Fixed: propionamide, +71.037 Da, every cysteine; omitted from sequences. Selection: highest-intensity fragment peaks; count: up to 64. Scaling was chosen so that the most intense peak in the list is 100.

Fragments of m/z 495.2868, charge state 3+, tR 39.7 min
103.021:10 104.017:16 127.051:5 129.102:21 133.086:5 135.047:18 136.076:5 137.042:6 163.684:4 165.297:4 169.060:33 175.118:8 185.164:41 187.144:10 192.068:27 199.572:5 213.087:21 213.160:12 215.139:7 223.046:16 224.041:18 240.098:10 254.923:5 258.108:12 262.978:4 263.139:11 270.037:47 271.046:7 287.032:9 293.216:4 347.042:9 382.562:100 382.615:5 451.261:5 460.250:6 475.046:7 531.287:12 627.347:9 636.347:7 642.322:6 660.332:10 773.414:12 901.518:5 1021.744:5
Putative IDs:
1. LVEQLKLEAGVER (prob. 0.99)
Modified residues: none
Precursor error: -1.4 ppm
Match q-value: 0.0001
Measured neutral mass: 1482.839 Da
Explained peaks: 175.118 (y1) | 185.164 (a2) | 213.160 (b2) | 240.098 (int(EAG-H2O)) | 258.108 (int(EAG)) | 451.261 (y8^2) | 460.250 (y4) | 531.287 (y5) | 627.347 (y11-H2O^2) | 636.347 (y11^2) | 642.322 (y6-H2O) | 660.332 (y6) | 773.414 (y7) | 901.518 (y8)

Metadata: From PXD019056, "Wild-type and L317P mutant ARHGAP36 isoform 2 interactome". The material is from Mus musculus. The sample: strain: NIH-3T3; material: fibroblast cells; treatment: retroviral transduction of ARHGAP36-LAP; time: 24 hours after transduction; medium: DMEM with 10% calf serum; extract: LAP tandem affinity purification (anti-GFP and S-protein beads), on-bead digest. The protein sample was treated with trypsin for digestion.